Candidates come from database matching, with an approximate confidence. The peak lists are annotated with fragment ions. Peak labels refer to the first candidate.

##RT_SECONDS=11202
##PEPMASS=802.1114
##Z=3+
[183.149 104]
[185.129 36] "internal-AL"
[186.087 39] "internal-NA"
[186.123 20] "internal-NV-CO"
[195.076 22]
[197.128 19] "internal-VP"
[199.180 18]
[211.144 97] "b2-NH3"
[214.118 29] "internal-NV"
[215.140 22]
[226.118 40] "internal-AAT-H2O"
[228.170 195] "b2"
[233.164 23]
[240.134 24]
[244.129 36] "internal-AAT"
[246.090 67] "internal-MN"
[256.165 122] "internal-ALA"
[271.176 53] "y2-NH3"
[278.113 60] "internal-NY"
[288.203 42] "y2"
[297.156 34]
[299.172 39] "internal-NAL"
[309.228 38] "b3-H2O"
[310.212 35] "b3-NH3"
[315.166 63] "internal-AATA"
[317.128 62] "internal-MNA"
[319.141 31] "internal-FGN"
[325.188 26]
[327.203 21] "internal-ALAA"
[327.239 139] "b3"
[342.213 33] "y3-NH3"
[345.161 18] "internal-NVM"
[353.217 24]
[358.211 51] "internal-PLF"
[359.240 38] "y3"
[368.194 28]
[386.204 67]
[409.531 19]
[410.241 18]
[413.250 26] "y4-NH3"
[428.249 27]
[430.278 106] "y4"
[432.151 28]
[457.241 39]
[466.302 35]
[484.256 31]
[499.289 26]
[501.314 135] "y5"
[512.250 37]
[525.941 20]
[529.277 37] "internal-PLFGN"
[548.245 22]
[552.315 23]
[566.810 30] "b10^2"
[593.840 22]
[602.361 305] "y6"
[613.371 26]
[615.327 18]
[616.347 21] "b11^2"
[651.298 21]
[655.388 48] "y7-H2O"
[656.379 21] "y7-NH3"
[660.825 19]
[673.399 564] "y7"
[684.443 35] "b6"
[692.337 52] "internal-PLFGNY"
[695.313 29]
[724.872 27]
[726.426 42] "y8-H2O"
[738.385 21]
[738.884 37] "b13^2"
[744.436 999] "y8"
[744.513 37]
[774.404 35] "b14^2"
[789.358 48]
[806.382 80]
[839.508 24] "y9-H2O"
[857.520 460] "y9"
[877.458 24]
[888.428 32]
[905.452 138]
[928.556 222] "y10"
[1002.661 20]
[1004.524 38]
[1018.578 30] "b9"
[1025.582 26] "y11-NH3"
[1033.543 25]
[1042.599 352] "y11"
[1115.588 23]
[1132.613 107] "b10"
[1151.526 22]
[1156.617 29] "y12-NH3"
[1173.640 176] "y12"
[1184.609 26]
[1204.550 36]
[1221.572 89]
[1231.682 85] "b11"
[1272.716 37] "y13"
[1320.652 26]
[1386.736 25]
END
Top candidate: VKVPLFGNYNVMNALAATAAAIR (almost certain)
Modifications: none
Formula: C109H178N30O29S
Precursor error: +1.1 ppm
Explained intensity: 77%
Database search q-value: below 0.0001
Protein: UDP-N-acetylmuramate:L-alanyl-gamma-D-glutamyl-meso-diaminopimelate ligase (mpl, Q8KCE3)
Species: Chlorobaculum tepidum
Measured neutral mass: 2403.312 Da
Order not fixed by the main ion series: V1-K2, P4-F6, G7-Y9, I22-R23

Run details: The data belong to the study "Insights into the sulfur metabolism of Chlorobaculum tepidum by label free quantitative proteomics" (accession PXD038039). The material is from Chlorobaculum tepidum TLS. Recorded for this sample: material: whole cell lysate; time: 20 hours post incubation. Peptides were generated by digestion with trypsin. The fragmentation method was HCD.